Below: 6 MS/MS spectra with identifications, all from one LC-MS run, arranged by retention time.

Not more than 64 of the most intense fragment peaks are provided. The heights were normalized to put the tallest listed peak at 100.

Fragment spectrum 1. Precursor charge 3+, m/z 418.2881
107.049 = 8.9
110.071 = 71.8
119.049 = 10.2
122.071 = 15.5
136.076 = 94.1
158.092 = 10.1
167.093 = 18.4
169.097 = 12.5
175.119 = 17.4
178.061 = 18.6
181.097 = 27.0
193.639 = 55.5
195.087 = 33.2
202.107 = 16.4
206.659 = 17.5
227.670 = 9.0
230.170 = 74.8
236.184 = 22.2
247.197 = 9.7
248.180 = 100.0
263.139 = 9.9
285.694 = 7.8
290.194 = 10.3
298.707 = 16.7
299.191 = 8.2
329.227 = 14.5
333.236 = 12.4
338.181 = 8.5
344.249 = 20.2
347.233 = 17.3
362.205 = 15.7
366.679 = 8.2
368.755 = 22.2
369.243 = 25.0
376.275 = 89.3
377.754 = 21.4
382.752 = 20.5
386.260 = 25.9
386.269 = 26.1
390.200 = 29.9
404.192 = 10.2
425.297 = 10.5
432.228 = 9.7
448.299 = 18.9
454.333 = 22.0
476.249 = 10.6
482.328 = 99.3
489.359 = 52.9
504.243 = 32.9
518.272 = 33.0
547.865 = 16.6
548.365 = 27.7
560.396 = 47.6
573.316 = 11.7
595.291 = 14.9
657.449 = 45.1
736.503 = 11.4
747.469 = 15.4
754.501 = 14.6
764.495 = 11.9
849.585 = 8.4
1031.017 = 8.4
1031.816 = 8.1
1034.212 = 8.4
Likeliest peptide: (tmt)-RIPPAIK(tmt)
Confidence: 0.99
Monoisotopic mass: 1251.8433 Da; Share of listed intensity explained: 42%; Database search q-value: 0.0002; Order not fixed by the main ion series: none
Explained peaks:
107.049 = 8.9 = none
110.071 = 71.8 = none
119.049 = 10.2 = none
122.071 = 15.5 = none
136.076 = 94.1 = none
158.092 = 10.1 = none
167.093 = 18.4 = none
169.097 = 12.5 = none
175.119 = 17.4 = none
178.061 = 18.6 = none
181.097 = 27.0 = none
193.639 = 55.5 = b1^2
195.087 = 33.2 = none
202.107 = 16.4 = none
206.659 = 17.5 = none
227.670 = 9.0 = none
230.170 = 74.8 = tag ion
236.184 = 22.2 = none
247.197 = 9.7 = none
248.180 = 100.0 = none
263.139 = 9.9 = none
285.694 = 7.8 = none
290.194 = 10.3 = b3-NH3^2
298.707 = 16.7 = b3^2
299.191 = 8.2 = none
329.227 = 14.5 = y4^2
333.236 = 12.4 = none
338.181 = 8.5 = none
344.249 = 20.2 = none
347.233 = 17.3 = b4^2
362.205 = 15.7 = none
366.679 = 8.2 = none
368.755 = 22.2 = none
369.243 = 25.0 = y5-NH3^2
376.275 = 89.3 = y1
377.754 = 21.4 = y5^2
382.752 = 20.5 = b5^2
386.260 = 25.9 = none
386.269 = 26.1 = b1
390.200 = 29.9 = none
404.192 = 10.2 = none
425.297 = 10.5 = none
432.228 = 9.7 = none
448.299 = 18.9 = none
454.333 = 22.0 = none
476.249 = 10.6 = none
482.328 = 99.3 = b2-NH3
489.359 = 52.9 = y2
504.243 = 32.9 = none
518.272 = 33.0 = none
547.865 = 16.6 = none
548.365 = 27.7 = none
560.396 = 47.6 = y3
573.316 = 11.7 = none
595.291 = 14.9 = none
657.449 = 45.1 = y4
736.503 = 11.4 = a5
747.469 = 15.4 = b5-NH3
754.501 = 14.6 = y5
764.495 = 11.9 = b5
849.585 = 8.4 = none
1031.017 = 8.4 = none
1031.816 = 8.1 = none
1034.212 = 8.4 = none

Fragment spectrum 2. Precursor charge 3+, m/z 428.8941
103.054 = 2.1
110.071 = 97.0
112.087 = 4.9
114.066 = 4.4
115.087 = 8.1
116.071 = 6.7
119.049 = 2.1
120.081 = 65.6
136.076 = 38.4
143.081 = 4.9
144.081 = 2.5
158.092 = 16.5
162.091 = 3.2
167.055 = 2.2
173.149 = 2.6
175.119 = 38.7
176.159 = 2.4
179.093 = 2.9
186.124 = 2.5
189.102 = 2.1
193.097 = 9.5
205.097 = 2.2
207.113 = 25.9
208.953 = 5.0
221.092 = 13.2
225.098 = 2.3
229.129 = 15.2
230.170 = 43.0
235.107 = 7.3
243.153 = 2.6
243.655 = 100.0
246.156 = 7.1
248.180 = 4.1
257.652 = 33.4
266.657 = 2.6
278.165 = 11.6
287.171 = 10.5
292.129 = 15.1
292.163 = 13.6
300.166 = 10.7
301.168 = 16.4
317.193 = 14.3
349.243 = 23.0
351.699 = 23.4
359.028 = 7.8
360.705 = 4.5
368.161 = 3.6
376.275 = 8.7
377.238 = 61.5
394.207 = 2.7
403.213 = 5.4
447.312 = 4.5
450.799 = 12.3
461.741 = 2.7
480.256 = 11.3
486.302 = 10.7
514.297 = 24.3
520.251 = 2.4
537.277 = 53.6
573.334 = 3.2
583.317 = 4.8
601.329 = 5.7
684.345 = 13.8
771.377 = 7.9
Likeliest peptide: (tmt)-FHSFGYAAR
Confidence: 0.99
Monoisotopic mass: 1283.6614 Da; Share of listed intensity explained: 76%; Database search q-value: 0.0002; Order not fixed by the main ion series: none
Explained peaks:
103.054 = 2.1 = none
110.071 = 97.0 = immonium H
112.087 = 4.9 = immonium R-NH3
114.066 = 4.4 = none
115.087 = 8.1 = int. AA-CO
116.071 = 6.7 = none
119.049 = 2.1 = none
120.081 = 65.6 = immonium F
136.076 = 38.4 = immonium Y
143.081 = 4.9 = int. AA
144.081 = 2.5 = none
158.092 = 16.5 = y1-NH3
162.091 = 3.2 = none
167.055 = 2.2 = none
173.149 = 2.6 = none
175.119 = 38.7 = y1
176.159 = 2.4 = none
179.093 = 2.9 = none
186.124 = 2.5 = none
189.102 = 2.1 = none
193.097 = 9.5 = int. GY-CO
205.097 = 2.2 = int. FG
207.113 = 25.9 = int. SF-CO
208.953 = 5.0 = none
221.092 = 13.2 = int. GY
225.098 = 2.3 = int. HS
229.129 = 15.2 = y2-NH3
230.170 = 43.0 = tag ion
235.107 = 7.3 = int. SF
243.153 = 2.6 = none
243.655 = 100.0 = none
246.156 = 7.1 = y2
248.180 = 4.1 = none
257.652 = 33.4 = b2^2
266.657 = 2.6 = none
278.165 = 11.6 = none
287.171 = 10.5 = none
292.129 = 15.1 = int. SFG
292.163 = 13.6 = b3-H2O^2
300.166 = 10.7 = y3-NH3
301.168 = 16.4 = b3^2
317.193 = 14.3 = y3
349.243 = 23.0 = a1
351.699 = 23.4 = none
359.028 = 7.8 = none
360.705 = 4.5 = none
368.161 = 3.6 = int. FGY
376.275 = 8.7 = none
377.238 = 61.5 = b1
394.207 = 2.7 = b5-H2O^2
403.213 = 5.4 = b5^2
447.312 = 4.5 = none
450.799 = 12.3 = none
461.741 = 2.7 = none
480.256 = 11.3 = y4
486.302 = 10.7 = a2
514.297 = 24.3 = b2
520.251 = 2.4 = y5-NH3
537.277 = 53.6 = y5
573.334 = 3.2 = a3
583.317 = 4.8 = b3-H2O
601.329 = 5.7 = b3
684.345 = 13.8 = y6
771.377 = 7.9 = y7

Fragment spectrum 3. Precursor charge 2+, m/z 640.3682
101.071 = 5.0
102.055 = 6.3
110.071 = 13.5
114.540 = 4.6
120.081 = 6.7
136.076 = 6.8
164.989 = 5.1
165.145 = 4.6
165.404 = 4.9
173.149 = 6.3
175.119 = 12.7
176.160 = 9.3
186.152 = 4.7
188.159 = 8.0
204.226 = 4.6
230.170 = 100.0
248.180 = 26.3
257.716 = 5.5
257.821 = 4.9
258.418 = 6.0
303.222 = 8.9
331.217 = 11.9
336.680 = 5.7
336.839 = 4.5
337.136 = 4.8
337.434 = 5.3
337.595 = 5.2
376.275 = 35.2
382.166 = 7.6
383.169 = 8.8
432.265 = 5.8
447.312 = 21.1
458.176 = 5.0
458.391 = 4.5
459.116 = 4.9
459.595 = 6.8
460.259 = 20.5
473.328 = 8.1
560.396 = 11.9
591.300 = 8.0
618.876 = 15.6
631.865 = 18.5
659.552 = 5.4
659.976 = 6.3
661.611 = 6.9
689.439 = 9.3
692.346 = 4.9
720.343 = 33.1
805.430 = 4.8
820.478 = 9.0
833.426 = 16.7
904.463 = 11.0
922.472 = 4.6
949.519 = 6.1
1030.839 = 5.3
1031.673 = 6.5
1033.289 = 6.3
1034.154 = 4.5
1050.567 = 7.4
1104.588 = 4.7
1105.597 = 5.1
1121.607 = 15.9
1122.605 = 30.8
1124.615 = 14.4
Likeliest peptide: (tmt)-TEMEIAK(tmt)
Confidence: 0.99
Monoisotopic mass: 1278.7259 Da; Share of listed intensity explained: 47%; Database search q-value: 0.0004; Order not fixed by the main ion series: none
Explained peaks:
101.071 = 5.0 = none
102.055 = 6.3 = immonium E
110.071 = 13.5 = none
114.540 = 4.6 = none
120.081 = 6.7 = none
136.076 = 6.8 = none
164.989 = 5.1 = none
165.145 = 4.6 = none
165.404 = 4.9 = none
173.149 = 6.3 = none
175.119 = 12.7 = none
176.160 = 9.3 = none
186.152 = 4.7 = none
188.159 = 8.0 = none
204.226 = 4.6 = none
230.170 = 100.0 = tag ion
248.180 = 26.3 = none
257.716 = 5.5 = none
257.821 = 4.9 = none
258.418 = 6.0 = none
303.222 = 8.9 = a1
331.217 = 11.9 = b1
336.680 = 5.7 = none
336.839 = 4.5 = none
337.136 = 4.8 = none
337.434 = 5.3 = none
337.595 = 5.2 = none
376.275 = 35.2 = y1
382.166 = 7.6 = none
383.169 = 8.8 = none
432.265 = 5.8 = a2
447.312 = 21.1 = y2
458.176 = 5.0 = none
458.391 = 4.5 = none
459.116 = 4.9 = none
459.595 = 6.8 = none
460.259 = 20.5 = b2
473.328 = 8.1 = none
560.396 = 11.9 = y3
591.300 = 8.0 = b3
618.876 = 15.6 = none
631.865 = 18.5 = none
659.552 = 5.4 = none
659.976 = 6.3 = none
661.611 = 6.9 = none
689.439 = 9.3 = y4
692.346 = 4.9 = a4
720.343 = 33.1 = b4
805.430 = 4.8 = a5
820.478 = 9.0 = y5
833.426 = 16.7 = b5
904.463 = 11.0 = b6
922.472 = 4.6 = none
949.519 = 6.1 = y6
1030.839 = 5.3 = none
1031.673 = 6.5 = none
1033.289 = 6.3 = none
1034.154 = 4.5 = none
1050.567 = 7.4 = none
1104.588 = 4.7 = none
1105.597 = 5.1 = none
1121.607 = 15.9 = none
1122.605 = 30.8 = none
1124.615 = 14.4 = none

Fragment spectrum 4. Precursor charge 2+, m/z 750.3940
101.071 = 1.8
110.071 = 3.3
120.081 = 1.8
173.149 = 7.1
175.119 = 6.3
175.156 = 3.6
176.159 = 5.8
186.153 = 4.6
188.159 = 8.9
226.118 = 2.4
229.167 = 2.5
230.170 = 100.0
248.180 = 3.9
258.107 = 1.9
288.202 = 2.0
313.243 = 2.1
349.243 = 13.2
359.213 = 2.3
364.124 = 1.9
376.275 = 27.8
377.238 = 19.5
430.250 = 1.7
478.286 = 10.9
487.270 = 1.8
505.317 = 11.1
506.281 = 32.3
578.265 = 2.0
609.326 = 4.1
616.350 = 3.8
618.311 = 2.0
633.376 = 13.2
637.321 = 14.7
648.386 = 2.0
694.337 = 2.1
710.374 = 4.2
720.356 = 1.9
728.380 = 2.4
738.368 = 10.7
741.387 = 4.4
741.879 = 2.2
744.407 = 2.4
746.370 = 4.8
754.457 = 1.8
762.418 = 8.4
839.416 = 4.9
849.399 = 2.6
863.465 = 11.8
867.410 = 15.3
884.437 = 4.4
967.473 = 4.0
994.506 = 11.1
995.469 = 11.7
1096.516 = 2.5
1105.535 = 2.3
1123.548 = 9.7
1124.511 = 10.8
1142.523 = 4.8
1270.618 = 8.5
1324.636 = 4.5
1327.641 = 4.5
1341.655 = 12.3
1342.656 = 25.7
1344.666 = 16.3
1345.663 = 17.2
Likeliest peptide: (tmt)-FEMTEQEK(tmt)
Confidence: 0.99
Monoisotopic mass: 1498.7743 Da; Share of listed intensity explained: 68%; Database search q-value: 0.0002; Order not fixed by the main ion series: none
Explained peaks:
101.071 = 1.8 = immonium Q
110.071 = 3.3 = none
120.081 = 1.8 = immonium F
173.149 = 7.1 = none
175.119 = 6.3 = none
175.156 = 3.6 = none
176.159 = 5.8 = none
186.153 = 4.6 = none
188.159 = 8.9 = none
226.118 = 2.4 = none
229.167 = 2.5 = none
230.170 = 100.0 = tag ion
248.180 = 3.9 = none
258.107 = 1.9 = int. EQ
288.202 = 2.0 = none
313.243 = 2.1 = none
349.243 = 13.2 = a1
359.213 = 2.3 = none
364.124 = 1.9 = none
376.275 = 27.8 = y1
377.238 = 19.5 = b1
430.250 = 1.7 = none
478.286 = 10.9 = a2
487.270 = 1.8 = none
505.317 = 11.1 = y2
506.281 = 32.3 = b2
578.265 = 2.0 = none
609.326 = 4.1 = a3
616.350 = 3.8 = y3-NH3
618.311 = 2.0 = none
633.376 = 13.2 = y3
637.321 = 14.7 = b3
648.386 = 2.0 = none
694.337 = 2.1 = none
710.374 = 4.2 = a4
720.356 = 1.9 = b4-H2O
728.380 = 2.4 = none
738.368 = 10.7 = b4
741.387 = 4.4 = prec-H2O^2
741.879 = 2.2 = prec-NH3^2
744.407 = 2.4 = y4-H2O
746.370 = 4.8 = none
754.457 = 1.8 = none
762.418 = 8.4 = y4
839.416 = 4.9 = a5
849.399 = 2.6 = b5-H2O
863.465 = 11.8 = y5
867.410 = 15.3 = b5
884.437 = 4.4 = none
967.473 = 4.0 = a6
994.506 = 11.1 = y6
995.469 = 11.7 = b6
1096.516 = 2.5 = a7
1105.535 = 2.3 = y7-H2O
1123.548 = 9.7 = y7
1124.511 = 10.8 = b7
1142.523 = 4.8 = none
1270.618 = 8.5 = none
1324.636 = 4.5 = none
1327.641 = 4.5 = none
1341.655 = 12.3 = none
1342.656 = 25.7 = none
1344.666 = 16.3 = none
1345.663 = 17.2 = none
Another precursor seems to contribute: (tmt)-EAGMQPQLQIR [z=2] - y1 175.119, y2 288.202, b2 430.250, b3 487.270, b4 618.311, b5 746.370, y6 754.457

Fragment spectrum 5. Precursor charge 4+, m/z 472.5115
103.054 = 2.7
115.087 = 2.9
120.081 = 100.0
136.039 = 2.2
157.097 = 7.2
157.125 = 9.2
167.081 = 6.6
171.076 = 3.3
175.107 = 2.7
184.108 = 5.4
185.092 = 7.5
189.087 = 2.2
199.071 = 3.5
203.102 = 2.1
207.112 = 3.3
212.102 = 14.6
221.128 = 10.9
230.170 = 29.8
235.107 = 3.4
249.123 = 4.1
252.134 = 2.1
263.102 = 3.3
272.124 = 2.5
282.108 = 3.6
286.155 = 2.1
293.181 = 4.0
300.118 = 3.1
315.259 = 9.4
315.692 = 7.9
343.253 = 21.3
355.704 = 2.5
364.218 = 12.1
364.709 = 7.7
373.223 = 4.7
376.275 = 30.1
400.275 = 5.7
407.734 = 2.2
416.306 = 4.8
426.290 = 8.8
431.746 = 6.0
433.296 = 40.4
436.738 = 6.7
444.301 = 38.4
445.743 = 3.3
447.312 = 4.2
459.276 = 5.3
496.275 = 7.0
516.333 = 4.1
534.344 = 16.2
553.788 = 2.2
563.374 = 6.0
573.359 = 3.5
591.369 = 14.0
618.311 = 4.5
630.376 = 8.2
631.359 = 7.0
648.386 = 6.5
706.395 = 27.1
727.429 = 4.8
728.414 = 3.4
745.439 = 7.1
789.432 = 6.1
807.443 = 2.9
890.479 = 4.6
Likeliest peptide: (tmt)-LTFDTTFSPNTGK(tmt)
Confidence: 0.99
Monoisotopic mass: 1886.0191 Da; Share of listed intensity explained: 85%; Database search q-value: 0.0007; Order not fixed by the main ion series: T6-S8
Explained peaks:
103.054 = 2.7 = none
115.087 = 2.9 = none
120.081 = 100.0 = immonium F
136.039 = 2.2 = none
157.097 = 7.2 = int. SP-CO
157.125 = 9.2 = none
167.081 = 6.6 = int. SP-H2O
171.076 = 3.3 = none
175.107 = 2.7 = int. TT-CO
184.108 = 5.4 = int. PN-CO
185.092 = 7.5 = int. SP
189.087 = 2.2 = none
199.071 = 3.5 = none
203.102 = 2.1 = int. TT
207.112 = 3.3 = int. FS-CO
212.102 = 14.6 = int. PN
221.128 = 10.9 = int. TF-CO
230.170 = 29.8 = tag ion
235.107 = 3.4 = int. FS
249.123 = 4.1 = int. TF
252.134 = 2.1 = none
263.102 = 3.3 = int. FD
272.124 = 2.5 = none
282.108 = 3.6 = none
286.155 = 2.1 = none
293.181 = 4.0 = none
300.118 = 3.1 = none
315.259 = 9.4 = a1
315.692 = 7.9 = y4-H2O^2
343.253 = 21.3 = b1
355.704 = 2.5 = none
364.218 = 12.1 = y5-H2O^2
364.709 = 7.7 = y5-NH3^2
373.223 = 4.7 = y5^2
376.275 = 30.1 = y1
400.275 = 5.7 = none
407.734 = 2.2 = y6-H2O^2
416.306 = 4.8 = a2
426.290 = 8.8 = b2-H2O
431.746 = 6.0 = none
433.296 = 40.4 = y2
436.738 = 6.7 = none
444.301 = 38.4 = b2
445.743 = 3.3 = none
447.312 = 4.2 = none
459.276 = 5.3 = none
496.275 = 7.0 = none
516.333 = 4.1 = y3-H2O
534.344 = 16.2 = y3
553.788 = 2.2 = none
563.374 = 6.0 = a3
573.359 = 3.5 = b3-H2O
591.369 = 14.0 = b3
618.311 = 4.5 = none
630.376 = 8.2 = y4-H2O
631.359 = 7.0 = y4-NH3
648.386 = 6.5 = y4
706.395 = 27.1 = b4
727.429 = 4.8 = y5-H2O
728.414 = 3.4 = y5-NH3
745.439 = 7.1 = y5
789.432 = 6.1 = b5-H2O
807.443 = 2.9 = b5
890.479 = 4.6 = b6-H2O

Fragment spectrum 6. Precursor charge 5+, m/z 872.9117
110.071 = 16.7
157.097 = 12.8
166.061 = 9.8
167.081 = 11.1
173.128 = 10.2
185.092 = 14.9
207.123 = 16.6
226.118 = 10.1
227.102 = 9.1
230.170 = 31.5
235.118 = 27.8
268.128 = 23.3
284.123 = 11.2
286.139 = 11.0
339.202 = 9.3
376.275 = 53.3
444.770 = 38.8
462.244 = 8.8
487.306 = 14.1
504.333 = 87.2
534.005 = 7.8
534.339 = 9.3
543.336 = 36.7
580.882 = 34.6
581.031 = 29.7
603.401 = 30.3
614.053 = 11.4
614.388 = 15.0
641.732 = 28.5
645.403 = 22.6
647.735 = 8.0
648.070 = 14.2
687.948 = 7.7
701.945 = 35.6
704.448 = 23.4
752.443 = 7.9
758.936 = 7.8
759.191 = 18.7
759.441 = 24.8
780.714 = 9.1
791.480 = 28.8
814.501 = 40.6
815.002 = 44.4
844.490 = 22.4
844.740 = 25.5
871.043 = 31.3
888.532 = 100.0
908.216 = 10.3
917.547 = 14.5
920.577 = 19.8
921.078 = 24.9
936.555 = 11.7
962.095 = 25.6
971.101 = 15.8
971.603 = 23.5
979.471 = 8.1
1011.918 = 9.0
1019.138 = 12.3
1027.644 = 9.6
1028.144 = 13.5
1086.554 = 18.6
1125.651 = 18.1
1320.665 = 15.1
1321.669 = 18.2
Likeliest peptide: (tmt)-K(tmt)K(tmt)TDELPQLVTLPHPNLHGPEILDVPSTVQK(tmt)
Confidence: 0.90
Monoisotopic mass: 4359.5341 Da; Share of listed intensity explained: 76%; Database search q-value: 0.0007; Order not fixed by the main ion series: K1-D4, P7-Q8, P13-V25
Explained peaks:
110.071 = 16.7 = immonium H
157.097 = 12.8 = int. PS-CO
166.061 = 9.8 = none
167.081 = 11.1 = int. PS-H2O
173.128 = 10.2 = none
185.092 = 14.9 = int. PS
207.123 = 16.6 = int. PH-CO
226.118 = 10.1 = int. PQ
227.102 = 9.1 = int. PE
230.170 = 31.5 = tag ion
235.118 = 27.8 = int. PH
268.128 = 23.3 = int. PST-H2O
284.123 = 11.2 = int. GPE
286.139 = 11.0 = int. PST
339.202 = 9.3 = int. LPQ
376.275 = 53.3 = y1
444.770 = 38.8 = y6^2
462.244 = 8.8 = int. HPNL
487.306 = 14.1 = y2-NH3
504.333 = 87.2 = y2
534.005 = 7.8 = none
534.339 = 9.3 = none
543.336 = 36.7 = b8^3
580.882 = 34.6 = b4^2
581.031 = 29.7 = b9^3
603.401 = 30.3 = y3
614.053 = 11.4 = b10^3
614.388 = 15.0 = b10^3 M+1
641.732 = 28.5 = none
645.403 = 22.6 = b5^2
647.735 = 8.0 = b11^3
648.070 = 14.2 = b11^3 M+1
687.948 = 7.7 = none
701.945 = 35.6 = b6^2
704.448 = 23.4 = y4
752.443 = 7.9 = none
758.936 = 7.8 = none
759.191 = 18.7 = none
759.441 = 24.8 = none
780.714 = 9.1 = none
791.480 = 28.8 = y5
814.501 = 40.6 = b8^2
815.002 = 44.4 = b8^2 M+1
844.490 = 22.4 = none
844.740 = 25.5 = none
871.043 = 31.3 = b9^2
888.532 = 100.0 = y6
908.216 = 10.3 = none
917.547 = 14.5 = none
920.577 = 19.8 = b10^2
921.078 = 24.9 = b10^2 M+1
936.555 = 11.7 = none
962.095 = 25.6 = b11-H2O^2
971.101 = 15.8 = b11^2
971.603 = 23.5 = b11^2 M+1
979.471 = 8.1 = none
1011.918 = 9.0 = none
1019.138 = 12.3 = none
1027.644 = 9.6 = b12^2
1028.144 = 13.5 = b12^2 M+1
1086.554 = 18.6 = none
1125.651 = 18.1 = none
1320.665 = 15.1 = none
1321.669 = 18.2 = none

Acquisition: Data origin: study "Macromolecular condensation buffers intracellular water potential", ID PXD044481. Species sampled: Mus musculus. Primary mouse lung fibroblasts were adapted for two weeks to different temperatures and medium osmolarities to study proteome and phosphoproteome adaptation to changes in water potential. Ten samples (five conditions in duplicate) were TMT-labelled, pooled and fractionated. The sample: material: primary lung fibroblasts; tmt channels: control, hypoosmotic, hyperosmotic, low temperature, high temperature (duplicates) mixed in one run. Protease used: trypsin. Instrument = Q Exactive; fragmentation = HCD.